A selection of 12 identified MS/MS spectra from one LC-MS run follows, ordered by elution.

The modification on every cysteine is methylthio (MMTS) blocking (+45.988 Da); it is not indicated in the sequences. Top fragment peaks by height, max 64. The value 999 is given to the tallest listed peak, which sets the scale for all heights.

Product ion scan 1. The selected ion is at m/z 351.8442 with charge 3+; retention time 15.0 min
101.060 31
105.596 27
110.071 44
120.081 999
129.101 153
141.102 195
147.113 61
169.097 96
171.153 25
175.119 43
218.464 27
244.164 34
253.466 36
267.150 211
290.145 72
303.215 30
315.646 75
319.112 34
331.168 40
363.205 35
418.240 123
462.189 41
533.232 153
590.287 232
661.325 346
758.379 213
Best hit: FFPAGDDRK picked at isotope +1
Chance of being right: 99%
Other candidates: n/a
Precursor neutral mass: 1052.511 Da (M+1 peak)
Order not fixed by the main ion series: G5-D6
Peaks accounted for: F immonium 120.081; y6 661.325; y5 590.287; y7 758.379; a2 267.150; int. PA-CO 141.102; y1-H2O 129.101; y3 418.240; int. PA 169.097; y1 147.113; y6++ 331.168; y7+++ 253.466; y2 303.215

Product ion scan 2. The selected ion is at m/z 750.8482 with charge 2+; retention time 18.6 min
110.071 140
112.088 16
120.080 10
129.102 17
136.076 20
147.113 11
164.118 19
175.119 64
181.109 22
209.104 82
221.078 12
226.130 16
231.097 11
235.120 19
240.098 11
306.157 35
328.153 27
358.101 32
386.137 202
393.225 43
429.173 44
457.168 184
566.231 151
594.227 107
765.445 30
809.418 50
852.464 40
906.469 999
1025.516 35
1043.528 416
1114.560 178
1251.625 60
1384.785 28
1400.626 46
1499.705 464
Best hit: VCHAHPTVSEAFR picked at isotope +1
Chance of being right: 99%
Other candidates: n/a
Precursor neutral mass: 1499.682 Da (M+1 peak)
Order not fixed by the main ion series: T7-E10, A11-F12
Peaks accounted for: y8 906.469; y9 1043.528; b3 386.137; b4 457.168; y10 1114.560; a5 566.231; H immonium 110.071; b5 594.227; int. HA 209.104; y1 175.119; y11 1251.625; y7 809.418; y12 1400.626; a4 429.173; y3 393.225; int. AHP 306.157; y9-H2O 1025.516; int. CHA 358.101; int. HA-CO 181.109; int. HP 235.120; R-NH3 immonium 112.088; a2 221.078; F immonium 120.080

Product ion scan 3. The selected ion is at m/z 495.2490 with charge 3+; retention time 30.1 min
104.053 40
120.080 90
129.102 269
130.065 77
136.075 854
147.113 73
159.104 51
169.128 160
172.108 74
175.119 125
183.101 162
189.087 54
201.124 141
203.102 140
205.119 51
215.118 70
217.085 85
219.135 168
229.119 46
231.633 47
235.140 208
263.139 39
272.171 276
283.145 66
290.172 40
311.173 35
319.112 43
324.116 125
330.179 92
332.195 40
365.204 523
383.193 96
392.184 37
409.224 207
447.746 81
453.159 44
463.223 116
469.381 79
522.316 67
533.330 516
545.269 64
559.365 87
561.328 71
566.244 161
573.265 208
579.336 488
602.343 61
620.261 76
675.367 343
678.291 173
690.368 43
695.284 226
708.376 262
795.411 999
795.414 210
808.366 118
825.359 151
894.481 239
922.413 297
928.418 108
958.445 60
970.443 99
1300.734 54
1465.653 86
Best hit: RAHPVNIEIECR picked at isotope +1
Chance of being right: 99%
Other candidates: n/a
Precursor neutral mass: 1482.725 Da (M+1 peak)
Order not fixed by the main ion series: R1-H3
Peaks accounted for: b3 365.204; a5 533.330; b6 675.367; y7 922.413; y5 695.284; y4 566.244; y1 175.119; y2 324.116; y6 808.366; b5 561.328; b4++ 231.633; y3 453.159; int. PVN 311.173

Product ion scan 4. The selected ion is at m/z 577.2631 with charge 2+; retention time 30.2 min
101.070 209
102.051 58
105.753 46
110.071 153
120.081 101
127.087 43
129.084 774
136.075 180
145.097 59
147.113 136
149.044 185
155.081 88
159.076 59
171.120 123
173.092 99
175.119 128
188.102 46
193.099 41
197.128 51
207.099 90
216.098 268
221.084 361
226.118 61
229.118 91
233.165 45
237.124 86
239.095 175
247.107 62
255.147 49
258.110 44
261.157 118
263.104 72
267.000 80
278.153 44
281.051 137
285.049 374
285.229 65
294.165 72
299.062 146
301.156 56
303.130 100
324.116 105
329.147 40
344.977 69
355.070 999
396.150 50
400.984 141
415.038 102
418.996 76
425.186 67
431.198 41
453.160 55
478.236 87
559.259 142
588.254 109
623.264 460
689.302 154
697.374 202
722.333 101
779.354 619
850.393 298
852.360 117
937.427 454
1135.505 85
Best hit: TNSAGVGIECR picked at isotope +1
Chance of being right: 99%
Other candidates: n/a
Precursor neutral mass: 1152.512 Da (M+1 peak)
Order not fixed by the main ion series: T1-N2, G7-I8
Peaks accounted for: y7 779.354; y5 623.264; y9 937.427; y8 850.393; b2 216.098; y1 175.119; y2 324.116; y6 722.333; b3 303.130; y3 453.160; a2 188.102

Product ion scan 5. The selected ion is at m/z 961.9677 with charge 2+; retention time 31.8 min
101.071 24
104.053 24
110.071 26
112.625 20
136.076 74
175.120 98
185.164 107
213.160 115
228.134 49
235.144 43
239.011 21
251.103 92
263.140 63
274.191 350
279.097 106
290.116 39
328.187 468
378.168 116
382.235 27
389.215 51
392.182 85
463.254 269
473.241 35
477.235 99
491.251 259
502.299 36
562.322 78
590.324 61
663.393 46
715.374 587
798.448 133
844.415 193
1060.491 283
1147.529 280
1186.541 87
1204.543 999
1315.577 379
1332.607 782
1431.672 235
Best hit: VLDYVQGSSEEPQTDVR picked at isotope +1
Chance of being right: 90%
Other candidates: n/a
Precursor neutral mass: 1921.921 Da (M+1 peak)
Order not fixed by the main ion series: V1-L2, S9-E10, P12-T14
Peaks accounted for: y11 1204.543; y12 1332.607; y6 715.374; b3 328.187; y12-NH3 1315.577; y2 274.191; y9 1060.491; y10 1147.529; a4 463.254; b4 491.251; y13 1431.672; y7 844.415; int. DYV 378.168; b2 213.160; a2 185.164; int. DY 279.097; y1 175.120; int. DY-CO 251.103; y11-H2O 1186.541; int. LDY 392.182; a5 562.322; Y immonium 136.076; int. YV 263.140; b5 590.324; y3 389.215; int. VQ 228.134; int. YV-CO 235.144; b4-H2O 473.241; Q immonium 101.071

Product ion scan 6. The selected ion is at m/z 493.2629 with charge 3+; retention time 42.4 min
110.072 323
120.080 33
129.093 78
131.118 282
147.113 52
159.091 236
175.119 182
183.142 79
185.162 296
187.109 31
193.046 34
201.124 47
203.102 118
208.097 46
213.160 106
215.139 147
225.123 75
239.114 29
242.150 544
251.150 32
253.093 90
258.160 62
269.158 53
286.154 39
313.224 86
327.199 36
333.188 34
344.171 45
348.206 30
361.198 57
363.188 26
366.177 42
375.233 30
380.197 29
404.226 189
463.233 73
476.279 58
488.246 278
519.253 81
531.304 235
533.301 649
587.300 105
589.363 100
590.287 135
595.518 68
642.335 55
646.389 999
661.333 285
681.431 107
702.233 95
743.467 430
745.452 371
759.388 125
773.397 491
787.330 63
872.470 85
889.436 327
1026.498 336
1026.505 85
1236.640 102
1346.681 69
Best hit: LQPLHDLAADAASR
Chance of being right: 99%
Other candidates: n/a
Error: -1.1 ppm
Precursor neutral mass: 1476.767 Da
Termini: one end was not made by the enzyme
Order not fixed by the main ion series: L1-Q2, P3-L4, D6-L7, A12-S13
Peaks accounted for: b2 242.150; y10 1026.498; y9 889.436; H immonium 110.072; y7 661.333; y4 404.226; y1 175.119; y6 590.287; y12 1236.640; y5 519.253; b2-NH3 225.123; int. PLHD 463.233; y13-H2O 1346.681; int. LHD 366.177; y3 333.188; int. PLH 348.206

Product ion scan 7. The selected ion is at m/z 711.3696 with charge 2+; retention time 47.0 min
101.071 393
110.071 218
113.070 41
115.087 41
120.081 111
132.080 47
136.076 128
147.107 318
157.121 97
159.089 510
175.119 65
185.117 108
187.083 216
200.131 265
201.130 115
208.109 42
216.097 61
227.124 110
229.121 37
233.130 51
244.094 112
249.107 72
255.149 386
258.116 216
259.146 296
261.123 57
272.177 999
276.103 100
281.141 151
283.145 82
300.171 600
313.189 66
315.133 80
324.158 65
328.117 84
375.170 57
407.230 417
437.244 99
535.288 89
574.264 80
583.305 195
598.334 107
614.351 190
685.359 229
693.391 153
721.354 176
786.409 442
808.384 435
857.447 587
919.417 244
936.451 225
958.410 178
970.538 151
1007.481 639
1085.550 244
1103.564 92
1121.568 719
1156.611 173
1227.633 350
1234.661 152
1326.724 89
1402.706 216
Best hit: WLLAQSGEQPYK picked at isotope +2
Chance of being right: 99%
Other candidates: n/a
Precursor neutral mass: 1420.725 Da (M+2 peak)
Order not fixed by the main ion series: W1-L2, G7-E8, P10-K12
Peaks accounted for: a2 272.177; y9 1007.481; b2 300.171; y7 808.384; y3 407.230; Q immonium 101.071; y8-NH3 919.417; y8 936.451; y6 721.354; Y immonium 136.076; y4 535.288; int. GEQ 315.133; int. LAQ 313.189

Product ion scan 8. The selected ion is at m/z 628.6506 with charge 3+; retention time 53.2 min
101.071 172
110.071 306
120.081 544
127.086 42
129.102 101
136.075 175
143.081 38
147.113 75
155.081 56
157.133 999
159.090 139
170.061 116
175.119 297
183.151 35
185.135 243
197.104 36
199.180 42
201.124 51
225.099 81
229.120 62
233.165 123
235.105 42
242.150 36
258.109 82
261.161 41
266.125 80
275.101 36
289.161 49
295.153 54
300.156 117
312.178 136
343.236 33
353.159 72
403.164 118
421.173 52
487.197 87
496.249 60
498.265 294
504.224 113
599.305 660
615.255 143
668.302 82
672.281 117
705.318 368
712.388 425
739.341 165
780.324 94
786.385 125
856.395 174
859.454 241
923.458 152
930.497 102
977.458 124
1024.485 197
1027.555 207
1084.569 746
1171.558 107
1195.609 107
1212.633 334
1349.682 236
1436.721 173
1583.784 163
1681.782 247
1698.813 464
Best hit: AIDFSHQGPAFITWHR picked at isotope +1
Chance of being right: 99%
Other candidates: n/a
Precursor neutral mass: 1882.930 Da (M+1 peak)
Order not fixed by the main ion series: A1-I2, T13-W14
Peaks accounted for: a2 157.133; y9 1084.569; y4 599.305; F immonium 120.081; y14 1698.813; y5 712.388; y10 1212.633; H immonium 110.071; y1 175.119; y14-NH3 1681.782; y6 859.454; y11 1349.682; y8 1027.555; b10 1024.485; b8 856.395; y12 1436.721; Q immonium 101.071; y13 1583.784; W immonium 159.090; y2 312.178; b14++ 786.385; int. FI-CO 233.165; b3 300.156; b11 1171.558; y10-NH3 1195.609; y7 930.497; int. DFSH 487.197; int. SH 225.099; int. HQ 266.125; int. SHQ 353.159; int. ID 229.120; int. GP 155.081; y2-NH3 295.153; int. ID-CO 201.124; int. GP-CO 127.086; int. FI 261.161; int. SH-CO 197.104

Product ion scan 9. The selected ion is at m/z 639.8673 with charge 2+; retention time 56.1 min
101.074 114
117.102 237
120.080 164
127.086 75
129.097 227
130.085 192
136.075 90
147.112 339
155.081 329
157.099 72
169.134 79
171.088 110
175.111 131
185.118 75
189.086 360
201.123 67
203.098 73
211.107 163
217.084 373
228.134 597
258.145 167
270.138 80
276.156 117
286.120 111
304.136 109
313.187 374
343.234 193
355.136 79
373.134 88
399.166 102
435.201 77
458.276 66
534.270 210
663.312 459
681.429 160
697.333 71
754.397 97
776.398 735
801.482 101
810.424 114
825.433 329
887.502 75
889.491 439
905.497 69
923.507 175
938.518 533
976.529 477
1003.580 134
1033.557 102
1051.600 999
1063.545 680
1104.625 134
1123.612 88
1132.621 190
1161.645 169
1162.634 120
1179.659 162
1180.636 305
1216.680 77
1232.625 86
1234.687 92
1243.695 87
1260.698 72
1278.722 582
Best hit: VQLLATEIIEK with a sodium ion in place of a proton (+21.982 Da); the site is not settled
Chance of being right: 90%
Other candidates: n/a
Precursor neutral mass: 1277.720 Da
Peaks accounted for: y9 1051.600; b2 228.134; precursor 1278.722; y8 938.518; y1 147.112; y7 825.433; y1-NH3 130.085; b10 1132.621; y10-H2O 1161.645; y2-H2O 258.145; b2-NH3 211.107; y10 1179.659; b9 1003.580; a10 1104.625; y10-NH3 1162.634; y2 276.156; y6 754.397

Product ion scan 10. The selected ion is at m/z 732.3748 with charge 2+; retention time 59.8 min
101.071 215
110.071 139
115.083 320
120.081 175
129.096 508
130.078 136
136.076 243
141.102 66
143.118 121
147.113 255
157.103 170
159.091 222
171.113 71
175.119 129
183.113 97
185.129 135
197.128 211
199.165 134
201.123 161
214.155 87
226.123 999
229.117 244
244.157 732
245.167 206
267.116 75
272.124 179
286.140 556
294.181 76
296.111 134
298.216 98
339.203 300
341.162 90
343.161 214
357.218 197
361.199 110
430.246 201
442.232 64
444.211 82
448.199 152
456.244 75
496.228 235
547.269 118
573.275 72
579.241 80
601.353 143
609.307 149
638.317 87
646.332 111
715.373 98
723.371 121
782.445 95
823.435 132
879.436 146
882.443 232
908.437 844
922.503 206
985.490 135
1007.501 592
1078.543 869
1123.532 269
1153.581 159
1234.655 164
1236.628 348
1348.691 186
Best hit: LDGVAVGNQLSLCK picked at isotope +1
Chance of being right: 99%
Other candidates: n/a
Precursor neutral mass: 1462.735 Da (M+1 peak)
Order not fixed by the main ion series: L1-D2, G7-Q9, S11-L12
Peaks accounted for: y10 1078.543; y8 908.437; y9 1007.501; b3 286.140; y1 147.113; b2 229.117; y4 496.228; Q immonium 101.071; int. DGVA 343.161; int. DGV 272.124; a2 201.123; y5 609.307; y2 296.111; precursor-NH3++ 723.371; b5 456.244

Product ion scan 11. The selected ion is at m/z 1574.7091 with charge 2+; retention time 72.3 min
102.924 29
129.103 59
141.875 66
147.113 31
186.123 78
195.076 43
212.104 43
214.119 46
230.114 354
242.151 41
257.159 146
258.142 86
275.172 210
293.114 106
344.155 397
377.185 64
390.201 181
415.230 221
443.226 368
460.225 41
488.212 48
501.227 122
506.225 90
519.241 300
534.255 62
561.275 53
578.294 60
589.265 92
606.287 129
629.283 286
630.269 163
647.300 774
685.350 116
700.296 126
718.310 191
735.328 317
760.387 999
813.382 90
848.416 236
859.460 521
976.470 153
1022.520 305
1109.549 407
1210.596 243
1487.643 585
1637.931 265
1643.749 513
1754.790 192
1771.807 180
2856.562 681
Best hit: TQNVYELQEDGVQGVCQTSYVIQEDQK picked at isotope +1
Chance of being right: 90%
Other candidates: TQNVYELQ[+0.9840]EDGVQGVCQTSYVIQEDQK (prob. 5%)
Precursor neutral mass: 3147.404 Da (M+1 peak)
Order not fixed by the main ion series: T1-Q2, E9-V12, G14-V15, C16-Q17
Peaks accounted for under the best match: y6 760.387; y5 647.300; y12 1487.643; y7 859.460; y14 1643.749; y9 1109.549; b3 344.155; b4 443.226; b2 230.114; b6 735.328; y8 1022.520; y4 519.241; y5-H2O 629.283; y10 1210.596; b7 848.416; a4 415.230; y2 275.172; y15-NH3 1754.790; b6-NH3 718.310; y3 390.201; y15 1771.807; y5-NH3 630.269; b8 976.470; y2-H2O 257.159; b5 606.287; y4-H2O 501.227; int. YE 293.114; b5-NH3 589.265; int. NVYE 506.225; y14-H2O++ 813.382; y2-NH3 258.142; int. NV-CO 186.123; int. NVY 377.185; int. YELQ 534.255; a5 578.294; y1-H2O 129.103; int. NV 214.119; b2-H2O 212.104; int. LQ 242.151; y1 147.113

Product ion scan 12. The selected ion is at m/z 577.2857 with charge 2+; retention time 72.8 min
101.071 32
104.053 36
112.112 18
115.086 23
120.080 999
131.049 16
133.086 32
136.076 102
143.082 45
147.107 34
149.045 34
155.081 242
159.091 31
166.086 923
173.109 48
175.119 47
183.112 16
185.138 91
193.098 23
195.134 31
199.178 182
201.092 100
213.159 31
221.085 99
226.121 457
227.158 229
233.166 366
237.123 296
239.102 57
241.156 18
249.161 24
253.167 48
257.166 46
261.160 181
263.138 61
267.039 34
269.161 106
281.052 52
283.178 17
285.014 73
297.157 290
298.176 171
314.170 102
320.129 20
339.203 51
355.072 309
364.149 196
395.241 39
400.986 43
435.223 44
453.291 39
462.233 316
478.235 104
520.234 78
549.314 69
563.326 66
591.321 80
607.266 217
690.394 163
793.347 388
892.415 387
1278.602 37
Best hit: FIVWSPVCR picked at isotope +1
Chance of being right: 90%
Other candidates: n/a
Precursor neutral mass: 1152.557 Da (M+1 peak)
Order not fixed by the main ion series: F1-I2, P6-C8
Peaks accounted for: F immonium 120.080; y6 793.347; y7 892.415; a2 233.166; y5 607.266; b2 261.160; y4 520.234; y1 175.119; W immonium 159.091

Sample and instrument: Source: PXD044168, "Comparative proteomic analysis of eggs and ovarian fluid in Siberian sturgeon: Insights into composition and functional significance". The sample was sourced from Acipenser baerii. Proteins were digested with trypsin. Data acquired on Orbitrap Exploris 480.